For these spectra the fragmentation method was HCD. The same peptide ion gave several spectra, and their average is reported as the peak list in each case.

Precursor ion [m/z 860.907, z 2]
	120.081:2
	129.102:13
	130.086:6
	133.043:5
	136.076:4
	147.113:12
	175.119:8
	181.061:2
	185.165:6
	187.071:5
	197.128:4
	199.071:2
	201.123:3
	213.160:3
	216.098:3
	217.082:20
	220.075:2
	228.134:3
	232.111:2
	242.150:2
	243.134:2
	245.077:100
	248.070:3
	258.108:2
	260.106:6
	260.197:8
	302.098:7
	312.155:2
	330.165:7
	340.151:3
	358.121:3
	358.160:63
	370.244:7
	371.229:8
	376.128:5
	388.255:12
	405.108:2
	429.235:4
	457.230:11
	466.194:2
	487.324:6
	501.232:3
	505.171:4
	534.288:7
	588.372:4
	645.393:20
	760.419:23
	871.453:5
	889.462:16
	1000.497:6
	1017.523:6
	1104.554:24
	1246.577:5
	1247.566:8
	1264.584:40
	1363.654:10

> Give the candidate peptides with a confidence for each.
DELVC(+57.02)SQEN(+0.98)GTVQIK (0.99)

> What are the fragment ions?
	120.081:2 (?)
	129.102:13 (y1-18)
	130.086:6 (y1-17)
	133.043:5 (imm(C(cam)))
	136.076:4 (?)
	147.113:12 (y1)
	175.119:8 (?)
	181.061:2 (?)
	185.165:6 (int LV-28)
	187.071:5 (?)
	197.128:4 (?)
	199.071:2 (?)
	201.123:3 (int TV)
	213.160:3 (int LV)
	216.098:3 (int SQ)
	217.082:20 (a2)
	220.075:2 (int C(+57.02)S-28)
	228.134:3 (int VQ)
	232.111:2 (int VC(+57.02)-28)
	242.150:2 (int QI)
	243.134:2 (int EL)
	245.077:100 (b2)
	248.070:3 (int C(+57.02)S)
	258.108:2 (int QE)
	260.106:6 (int VC(+57.02))
	260.197:8 (y2)
	302.098:7 (int EN(+0.98)G)
	312.155:2 (?)
	330.165:7 (a3)
	340.151:3 (b3-18)
	358.121:3 (int C(+57.02)SQ-18)
	358.160:63 (b3)
	370.244:7 (y3-18)
	371.229:8 (y3-17)
	376.128:5 (int C(+57.02)SQ)
	388.255:12 (y3)
	405.108:2 (?)
	429.235:4 (a4)
	457.230:11 (b4)
	466.194:2 (?)
	487.324:6 (y4)
	501.232:3 (?)
	505.171:4 (int C(+57.02)SQE)
	534.288:7 (?)
	588.372:4 (y5)
	645.393:20 (y6)
	760.419:23 (y7)
	871.453:5 (y8-18)
	889.462:16 (y8)
	1000.497:6 (y9-17)
	1017.523:6 (y9)
	1104.554:24 (y10)
	1246.577:5 (y11-18)
	1247.566:8 (y11-17)
	1264.584:40 (y11)
	1363.654:10 (y12)